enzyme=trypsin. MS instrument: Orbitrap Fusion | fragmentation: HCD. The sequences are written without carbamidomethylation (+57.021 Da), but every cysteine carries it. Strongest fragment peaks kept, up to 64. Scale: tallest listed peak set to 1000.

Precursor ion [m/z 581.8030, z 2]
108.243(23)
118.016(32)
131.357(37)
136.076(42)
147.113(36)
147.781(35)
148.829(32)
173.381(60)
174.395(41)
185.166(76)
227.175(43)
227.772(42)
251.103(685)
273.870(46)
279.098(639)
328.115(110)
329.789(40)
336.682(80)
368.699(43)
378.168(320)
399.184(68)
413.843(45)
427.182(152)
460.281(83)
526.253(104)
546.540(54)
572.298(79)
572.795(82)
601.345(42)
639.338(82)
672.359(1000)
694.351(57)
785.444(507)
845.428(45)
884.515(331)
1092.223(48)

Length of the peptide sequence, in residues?
10 residues long.

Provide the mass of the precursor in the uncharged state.
Using (m/z − 1.00728) × 2, the mass is 1161.591 Da.

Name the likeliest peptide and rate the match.
DYVIPDDVVK
ID confidence: firm, 99%
Also possible: none

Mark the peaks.
y1+ at 147.113, y4+ at 460.281, y6+ at 672.359, y6++ at 336.682, y7+ at 785.444, y8+ at 884.515, b2+ at 279.098, b3+ at 378.168, a2+ at 251.103, precursor-H2O++ at 572.795, internal PDD at 328.115, internal PDDV at 427.182, internal PDDVV at 526.253, Imm-Y at 136.076

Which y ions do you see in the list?
y1, y4, y6, y7 and y8.

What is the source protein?
ATPase family associated with various cellular activities (AAA) (FEAC_27650, A0A0D8FQC2), residues 269 to 278.

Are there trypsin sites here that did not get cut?
None present.

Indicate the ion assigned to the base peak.
m/z 672.359 = y6+; the last 6 residues (PDDVVK), charge 1+.